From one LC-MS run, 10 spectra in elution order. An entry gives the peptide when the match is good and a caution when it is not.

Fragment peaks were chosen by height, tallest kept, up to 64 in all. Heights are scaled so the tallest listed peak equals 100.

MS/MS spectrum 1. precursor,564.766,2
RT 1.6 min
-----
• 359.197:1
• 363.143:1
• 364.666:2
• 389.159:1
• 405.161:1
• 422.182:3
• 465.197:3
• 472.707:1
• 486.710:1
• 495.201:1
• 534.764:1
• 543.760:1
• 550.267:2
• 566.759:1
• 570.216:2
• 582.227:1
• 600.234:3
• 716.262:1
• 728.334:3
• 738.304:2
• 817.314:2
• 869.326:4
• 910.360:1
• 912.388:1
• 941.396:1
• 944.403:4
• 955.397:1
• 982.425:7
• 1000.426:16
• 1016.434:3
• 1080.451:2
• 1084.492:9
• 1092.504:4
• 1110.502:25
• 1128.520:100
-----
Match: LATDKSDAAAK + a calcium ion in place of two protons (+37.947 Da) (site open) [40%] or another sequence or form [60%]
Interpreted peaks: 600.234 y6 | 728.334 y7 | 364.666 y7++ | 422.182 y8++ | 944.403 y9 | 472.707 y9++ | 982.425 b10 | 582.227 y6-H2O

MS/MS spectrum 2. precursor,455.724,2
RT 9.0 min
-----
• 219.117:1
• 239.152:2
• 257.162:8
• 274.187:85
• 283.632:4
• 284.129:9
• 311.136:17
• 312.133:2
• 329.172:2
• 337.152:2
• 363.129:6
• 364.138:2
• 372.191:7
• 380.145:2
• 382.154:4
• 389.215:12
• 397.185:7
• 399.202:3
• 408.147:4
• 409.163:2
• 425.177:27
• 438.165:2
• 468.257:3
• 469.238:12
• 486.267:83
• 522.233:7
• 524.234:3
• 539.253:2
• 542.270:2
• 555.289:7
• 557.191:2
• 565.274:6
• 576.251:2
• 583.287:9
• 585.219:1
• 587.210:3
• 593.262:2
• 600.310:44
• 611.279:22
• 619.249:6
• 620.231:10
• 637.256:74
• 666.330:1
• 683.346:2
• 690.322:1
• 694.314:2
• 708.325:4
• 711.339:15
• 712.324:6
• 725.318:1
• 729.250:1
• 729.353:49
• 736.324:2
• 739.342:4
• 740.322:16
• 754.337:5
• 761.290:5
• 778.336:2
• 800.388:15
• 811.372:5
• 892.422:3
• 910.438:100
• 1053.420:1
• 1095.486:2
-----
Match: no reliable match

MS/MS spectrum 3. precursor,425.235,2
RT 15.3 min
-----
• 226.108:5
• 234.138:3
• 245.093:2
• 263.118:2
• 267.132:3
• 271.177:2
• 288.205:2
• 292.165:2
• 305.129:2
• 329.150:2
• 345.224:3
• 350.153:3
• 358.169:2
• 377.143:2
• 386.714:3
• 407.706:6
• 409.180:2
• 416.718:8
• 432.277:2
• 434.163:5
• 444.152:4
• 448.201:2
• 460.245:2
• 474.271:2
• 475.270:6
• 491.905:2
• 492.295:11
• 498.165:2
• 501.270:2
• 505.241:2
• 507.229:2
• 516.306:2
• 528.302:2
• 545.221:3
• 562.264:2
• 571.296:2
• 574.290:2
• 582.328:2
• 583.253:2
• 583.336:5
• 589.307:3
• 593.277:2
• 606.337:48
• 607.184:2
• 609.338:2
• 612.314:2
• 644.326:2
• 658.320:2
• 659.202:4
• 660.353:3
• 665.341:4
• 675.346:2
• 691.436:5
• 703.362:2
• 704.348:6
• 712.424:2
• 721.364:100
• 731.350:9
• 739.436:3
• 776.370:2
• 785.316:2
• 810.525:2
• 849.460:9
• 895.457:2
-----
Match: KN(+0.98)NFGIR [99%]
Interpreted peaks: 288.205 y2 | 345.224 y3 | 492.295 y4 | 606.337 y5 | 721.364 y6 | 358.169 b3 | 505.241 b4 | 562.264 b5 | 675.346 b6 | 271.177 y2-NH3 | 475.270 y4-NH3 | 589.307 y5-NH3 | 658.320 b6-NH3 | 416.718 parent-NH3++ | 849.460 parent | 377.143 int N(+0.98)NF

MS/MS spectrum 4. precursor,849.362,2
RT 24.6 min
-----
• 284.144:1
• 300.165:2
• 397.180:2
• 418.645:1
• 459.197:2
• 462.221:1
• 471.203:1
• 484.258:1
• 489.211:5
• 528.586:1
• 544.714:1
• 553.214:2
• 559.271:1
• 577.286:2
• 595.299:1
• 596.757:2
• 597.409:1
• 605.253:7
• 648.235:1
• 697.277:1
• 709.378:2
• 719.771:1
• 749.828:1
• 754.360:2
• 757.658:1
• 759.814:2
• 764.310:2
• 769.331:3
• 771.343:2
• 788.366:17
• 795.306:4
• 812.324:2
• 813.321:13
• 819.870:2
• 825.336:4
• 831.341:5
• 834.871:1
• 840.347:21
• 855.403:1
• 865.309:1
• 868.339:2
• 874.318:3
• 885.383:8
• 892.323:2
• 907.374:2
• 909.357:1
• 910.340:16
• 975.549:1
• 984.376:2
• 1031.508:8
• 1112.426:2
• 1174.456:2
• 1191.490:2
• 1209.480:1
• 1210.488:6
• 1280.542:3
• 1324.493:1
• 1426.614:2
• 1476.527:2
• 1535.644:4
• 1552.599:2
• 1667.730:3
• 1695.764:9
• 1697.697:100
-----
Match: SGSWAPQGNPDDSIDK plus an aluminium ion in place of three protons (+23.958 Da), site not determined [40%] or another sequence or form [60%]
Interpreted peaks: 577.286 y5 | 813.321 y7 | 984.376 y9 | 1112.426 y10 | 1209.480 y11 | 605.253 y11++ | 1280.542 y12 | 489.211 b5 | 771.343 b8 | 885.383 b9 | 559.271 y5-H2O | 795.306 y7-H2O | 909.357 y8-H2O | 910.340 y8-NH3 | 1191.490 y11-H2O | 1535.644 y14-H2O | 471.203 b5-H2O | 840.347 parent-H2O++ | 1697.697 parent | 397.180 int PQGN

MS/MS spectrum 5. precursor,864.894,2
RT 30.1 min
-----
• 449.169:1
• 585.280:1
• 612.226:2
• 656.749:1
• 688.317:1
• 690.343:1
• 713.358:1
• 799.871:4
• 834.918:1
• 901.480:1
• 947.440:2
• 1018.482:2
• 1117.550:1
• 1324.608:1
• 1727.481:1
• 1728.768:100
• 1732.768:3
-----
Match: MMWYVAEQREEEK [90%]
Interpreted peaks: 690.343 y5 | 947.440 y7 | 1018.482 y8 | 1117.550 y9 | 449.169 b3 | 612.226 b4 | 1728.768 parent

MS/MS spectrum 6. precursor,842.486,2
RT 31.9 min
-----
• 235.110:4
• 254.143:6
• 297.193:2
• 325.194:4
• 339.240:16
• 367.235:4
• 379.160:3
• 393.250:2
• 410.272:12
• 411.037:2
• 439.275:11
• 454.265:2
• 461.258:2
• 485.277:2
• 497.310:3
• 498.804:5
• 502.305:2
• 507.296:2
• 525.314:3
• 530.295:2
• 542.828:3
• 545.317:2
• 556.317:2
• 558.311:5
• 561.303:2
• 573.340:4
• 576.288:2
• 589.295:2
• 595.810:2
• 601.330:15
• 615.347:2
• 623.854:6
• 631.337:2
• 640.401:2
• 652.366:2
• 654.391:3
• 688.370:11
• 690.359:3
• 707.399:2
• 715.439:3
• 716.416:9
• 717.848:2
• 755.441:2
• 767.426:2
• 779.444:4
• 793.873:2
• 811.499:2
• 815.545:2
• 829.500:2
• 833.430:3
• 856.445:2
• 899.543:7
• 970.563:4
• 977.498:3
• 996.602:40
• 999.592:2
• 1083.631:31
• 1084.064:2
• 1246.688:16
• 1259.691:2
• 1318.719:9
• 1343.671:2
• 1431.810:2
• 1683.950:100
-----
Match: GPVIAYSPAIQNK(+57.02)LR [35%] or another sequence or form [65%]
Interpreted peaks: 899.543 y7 | 996.602 y8 | 498.804 y8++ | 1083.631 y9 | 1246.688 y10 | 623.854 y10++ | 367.235 b4 | 601.330 b6 | 688.370 b7 | 856.445 b9 | 615.347 y10-NH3++ | 707.399 y12-NH3++ | 690.359 b13-NH3++ | 339.240 a4 | 573.340 a6 | 1683.950 parent

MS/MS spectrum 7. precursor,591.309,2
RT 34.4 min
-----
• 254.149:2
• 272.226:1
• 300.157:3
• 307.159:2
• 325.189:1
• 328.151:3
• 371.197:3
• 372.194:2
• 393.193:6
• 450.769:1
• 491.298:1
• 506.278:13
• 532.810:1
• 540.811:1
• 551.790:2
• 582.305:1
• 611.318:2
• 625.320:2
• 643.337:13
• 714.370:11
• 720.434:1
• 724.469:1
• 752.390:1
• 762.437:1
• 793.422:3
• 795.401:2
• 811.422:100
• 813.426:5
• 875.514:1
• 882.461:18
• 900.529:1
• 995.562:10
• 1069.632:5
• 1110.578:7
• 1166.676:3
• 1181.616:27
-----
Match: ADIAPAHISMR [99%]
Interpreted peaks: 393.193 y3 | 506.278 y4 | 643.337 y5 | 714.370 y6 | 811.422 y7 | 882.461 y8 | 995.562 y9 | 1110.578 y10 | 300.157 b3 | 371.197 b4 | 625.320 y5-H2O | 793.422 y7-H2O | 582.305 parent-H2O++ | 1181.616 parent

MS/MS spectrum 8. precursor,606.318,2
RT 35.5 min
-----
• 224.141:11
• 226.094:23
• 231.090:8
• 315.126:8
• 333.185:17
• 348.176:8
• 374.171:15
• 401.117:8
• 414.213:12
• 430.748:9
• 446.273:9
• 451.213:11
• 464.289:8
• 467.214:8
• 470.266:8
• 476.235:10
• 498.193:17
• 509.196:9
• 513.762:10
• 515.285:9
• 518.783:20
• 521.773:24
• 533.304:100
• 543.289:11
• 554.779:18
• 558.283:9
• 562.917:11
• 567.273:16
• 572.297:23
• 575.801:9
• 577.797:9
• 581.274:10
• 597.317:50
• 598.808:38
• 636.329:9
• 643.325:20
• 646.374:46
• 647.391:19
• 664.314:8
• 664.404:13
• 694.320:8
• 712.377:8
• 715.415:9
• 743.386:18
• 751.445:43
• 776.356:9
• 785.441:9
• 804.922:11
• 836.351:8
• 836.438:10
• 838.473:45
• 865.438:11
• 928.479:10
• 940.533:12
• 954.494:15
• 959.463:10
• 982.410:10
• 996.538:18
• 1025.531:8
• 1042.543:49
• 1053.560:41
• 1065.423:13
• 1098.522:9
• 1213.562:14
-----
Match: SAGGTSSISGLFK [99%]
Interpreted peaks: 464.289 y4 | 664.404 y6 | 751.445 y7 | 838.473 y8 | 470.266 y9++ | 996.538 y10 | 1053.560 y11 | 374.171 b5 | 533.304 y5-H2O | 647.391 y6-NH3 | 597.317 parent-H2O++

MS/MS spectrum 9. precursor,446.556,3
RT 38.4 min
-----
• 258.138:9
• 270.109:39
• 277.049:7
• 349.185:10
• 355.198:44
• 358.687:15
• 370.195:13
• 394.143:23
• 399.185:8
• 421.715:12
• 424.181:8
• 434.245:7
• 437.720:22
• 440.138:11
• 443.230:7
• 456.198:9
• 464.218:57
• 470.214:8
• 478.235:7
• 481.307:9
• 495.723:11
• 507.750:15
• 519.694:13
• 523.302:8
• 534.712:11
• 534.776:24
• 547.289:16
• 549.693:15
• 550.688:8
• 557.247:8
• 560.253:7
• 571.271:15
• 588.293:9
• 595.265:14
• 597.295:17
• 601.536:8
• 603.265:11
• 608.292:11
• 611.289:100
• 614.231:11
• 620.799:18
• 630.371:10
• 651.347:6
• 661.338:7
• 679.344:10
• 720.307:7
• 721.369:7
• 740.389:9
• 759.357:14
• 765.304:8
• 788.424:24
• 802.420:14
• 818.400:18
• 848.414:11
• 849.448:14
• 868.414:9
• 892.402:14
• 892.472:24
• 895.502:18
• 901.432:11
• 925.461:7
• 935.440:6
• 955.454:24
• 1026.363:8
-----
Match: PGDLSEKFDMAK [99%]
Interpreted peaks: 349.185 y3 | 464.218 y4 | 611.289 y5 | 370.195 y6++ | 868.414 y7 | 955.454 y8 | 478.235 y8++ | 534.776 y9++ | 620.799 y11++ | 270.109 b3 | 437.720 b8++ | 721.369 y6-H2O | 394.143 int FDM

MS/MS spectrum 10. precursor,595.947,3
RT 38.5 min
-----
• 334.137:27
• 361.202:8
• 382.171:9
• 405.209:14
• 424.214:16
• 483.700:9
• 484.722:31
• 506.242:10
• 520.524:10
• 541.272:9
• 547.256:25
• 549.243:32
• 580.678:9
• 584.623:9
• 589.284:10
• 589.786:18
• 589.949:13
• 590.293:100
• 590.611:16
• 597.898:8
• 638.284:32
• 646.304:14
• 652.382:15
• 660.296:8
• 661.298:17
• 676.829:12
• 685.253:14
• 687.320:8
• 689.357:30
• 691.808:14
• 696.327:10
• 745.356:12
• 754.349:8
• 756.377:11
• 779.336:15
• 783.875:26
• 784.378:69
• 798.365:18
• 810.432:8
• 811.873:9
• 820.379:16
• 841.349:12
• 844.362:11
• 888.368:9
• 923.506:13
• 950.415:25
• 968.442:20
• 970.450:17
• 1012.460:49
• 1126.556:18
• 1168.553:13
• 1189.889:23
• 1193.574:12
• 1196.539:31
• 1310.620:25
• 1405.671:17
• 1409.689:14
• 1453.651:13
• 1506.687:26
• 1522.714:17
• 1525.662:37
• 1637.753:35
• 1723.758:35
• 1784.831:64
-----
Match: FADVNNIGLEVETNAR plus an aluminium ion in place of three protons (+23.958 Da), site not determined [40%] or another sequence or form [60%]
Interpreted peaks: 590.293 y5 | 689.357 y6 | 1012.460 y9 | 784.378 y14++ | 334.137 b3 | 547.256 b5 | 661.298 b6 | 1196.539 b11 | 756.377 b7-H2O | 1168.553 a11 | 589.949 parent-H2O+++

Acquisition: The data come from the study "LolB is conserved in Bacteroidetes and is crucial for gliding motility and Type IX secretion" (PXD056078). Sample origin: Flavobacterium johnsoniae. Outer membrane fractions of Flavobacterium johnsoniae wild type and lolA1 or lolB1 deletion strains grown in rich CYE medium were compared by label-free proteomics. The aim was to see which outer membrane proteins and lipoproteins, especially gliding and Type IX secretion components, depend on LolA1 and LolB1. Proteins were proteolysed with trypsin. The data come from timsTOF Pro.